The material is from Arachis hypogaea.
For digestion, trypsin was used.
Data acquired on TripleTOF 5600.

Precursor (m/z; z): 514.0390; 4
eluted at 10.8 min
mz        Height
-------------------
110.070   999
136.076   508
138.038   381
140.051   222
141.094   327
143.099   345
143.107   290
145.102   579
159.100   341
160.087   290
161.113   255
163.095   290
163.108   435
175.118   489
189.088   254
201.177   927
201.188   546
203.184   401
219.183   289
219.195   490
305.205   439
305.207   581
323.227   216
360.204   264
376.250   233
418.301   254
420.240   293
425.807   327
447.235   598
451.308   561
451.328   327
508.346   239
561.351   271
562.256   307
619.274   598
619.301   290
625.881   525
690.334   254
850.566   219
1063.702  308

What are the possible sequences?
[+304.2054]-LK[+304.2054]VDGEIAGN[+0.9840]SQGR
Estimated confidence: 0.98
Also possible: nothing close

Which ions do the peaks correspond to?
[(447.235, "y4"), (619.274, "y6"), (625.881, "b6^2+"), (175.118, "y1"), (425.807, "b2^2+"), (562.256, "y5"), (561.351, "b5^2+"), (360.204, "y3"), (418.301, "b1")]

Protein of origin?
AT3G52170-like helix-turn-helix domain-containing protein (Ahy_A09g042686, A0A445BGI3), residues 433 to 446 (not unique: other genes encoding it, 1).